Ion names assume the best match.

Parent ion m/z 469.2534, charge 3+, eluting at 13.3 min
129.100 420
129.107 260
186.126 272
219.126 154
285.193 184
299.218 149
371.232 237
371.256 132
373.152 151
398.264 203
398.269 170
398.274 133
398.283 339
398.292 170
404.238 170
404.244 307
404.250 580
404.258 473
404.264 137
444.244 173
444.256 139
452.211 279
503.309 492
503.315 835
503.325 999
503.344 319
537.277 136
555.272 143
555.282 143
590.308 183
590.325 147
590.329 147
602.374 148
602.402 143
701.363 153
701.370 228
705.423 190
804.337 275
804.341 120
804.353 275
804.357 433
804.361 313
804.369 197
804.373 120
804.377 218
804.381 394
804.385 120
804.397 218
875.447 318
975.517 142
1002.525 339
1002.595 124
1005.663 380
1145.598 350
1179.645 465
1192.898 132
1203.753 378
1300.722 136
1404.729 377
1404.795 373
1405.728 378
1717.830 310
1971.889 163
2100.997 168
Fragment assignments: 219.126 (y2), 285.193 (int VGK), 398.274 (int VGKI), 404.250 (y4), 444.244 (b4), 452.211 (b8^2), 503.315 (y5), 555.282 (b5-H2O), 602.374 (y6), 701.363 (b6), 705.423 (y7), 804.357 (b7), 1002.525 (b9), 1300.722 (b12), 1405.728 (parent)
Peptide call: KSLDEQCVVGKIS - 99%
Mods: none | Calculated mass: 1404.7283 Da | Precursor mass error: +7.2 ppm | Explained intensity: 25% | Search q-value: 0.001 | Protein: Phospholipid scramblase 1 (PLSCR1, O15162) | Protein positions: 248-260 | Protein's organism: Homo sapiens

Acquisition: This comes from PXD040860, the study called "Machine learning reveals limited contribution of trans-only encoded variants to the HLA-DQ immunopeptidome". Organism: Homo sapiens. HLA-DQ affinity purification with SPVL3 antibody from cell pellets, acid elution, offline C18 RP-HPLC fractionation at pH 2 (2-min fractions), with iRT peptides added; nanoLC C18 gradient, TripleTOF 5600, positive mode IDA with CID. Recorded for this sample: run type: fraction series; strain: IHW09075; material: HLA-homozygous B lymphoblastoid cells; medium: RPMI with 15% fetal bovine serum and sodium pyruvate; extract: HLA-DQ-bound peptides (SPVL3 antibody affinity eluate); fraction: RP-HPLC fraction 19. Digestion protocol: none (no protease). The mass spectrometer used for acquisition was TripleTOF 5600.